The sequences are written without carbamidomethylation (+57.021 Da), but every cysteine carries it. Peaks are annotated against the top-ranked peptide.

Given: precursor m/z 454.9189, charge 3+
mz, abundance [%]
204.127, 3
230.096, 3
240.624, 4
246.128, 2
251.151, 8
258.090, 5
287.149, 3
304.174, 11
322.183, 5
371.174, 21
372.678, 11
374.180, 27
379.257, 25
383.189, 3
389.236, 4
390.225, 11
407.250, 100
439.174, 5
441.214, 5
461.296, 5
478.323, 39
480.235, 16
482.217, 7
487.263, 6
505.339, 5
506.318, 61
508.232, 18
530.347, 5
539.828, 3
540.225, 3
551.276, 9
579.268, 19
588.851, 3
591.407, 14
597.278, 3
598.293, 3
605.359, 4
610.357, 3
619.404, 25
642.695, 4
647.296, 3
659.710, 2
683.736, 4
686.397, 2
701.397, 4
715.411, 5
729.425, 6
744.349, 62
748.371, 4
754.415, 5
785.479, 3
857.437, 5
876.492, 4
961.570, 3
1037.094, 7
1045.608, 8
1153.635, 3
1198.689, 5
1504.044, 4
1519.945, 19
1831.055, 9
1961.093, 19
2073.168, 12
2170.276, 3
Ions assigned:
374.180	y3 +HAF
487.263	y4 +L
647.296	y5 +C
744.349	y6 +P
372.678	y6++
857.437	y7 +L
407.250	b3 +RLH
204.127	b3++
506.318	b4 +V
619.404	b5 +L
876.492	b7 +PC
389.236	b3-H2O
390.225	b3-NH3
379.257	a3
478.323	a4
591.407	a5
230.096	int. PC-CO
251.151	int. LH
258.090	int. PC
371.174	int. LPC
482.217	int. CLHA
508.232	int. PCLH
579.268	int. PCLHA
Best candidate: RLHVLPCLHAF
Probability correct: 0.99
Alternatives: none in contention
Modified residues: only the fixed ones
Elemental formula: C63H99N19O13S
Error: -3.1 ppm
Cleavages seen: 6 of 10
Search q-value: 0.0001
From protein: E3 ubiquitin-protein ligase TRIM71 (Trim71, Q1PSW8)
Location: 54-64

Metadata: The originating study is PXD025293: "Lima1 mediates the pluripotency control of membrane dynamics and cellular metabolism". Sample: Mus musculus. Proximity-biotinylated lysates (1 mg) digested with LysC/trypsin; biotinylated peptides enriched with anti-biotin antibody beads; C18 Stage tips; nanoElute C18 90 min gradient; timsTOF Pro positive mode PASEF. Conditions of this sample: treatment: proximity-dependent biotinylation of Lima1 interactors; extract: anti-biotin antibody enrichment of biotinylated peptides. Digestion enzyme: trypsin. The mass spectrometer was timsTOF Pro. Where isotope peaks gave a fragment's charge, it was converted to its singly charged m/z.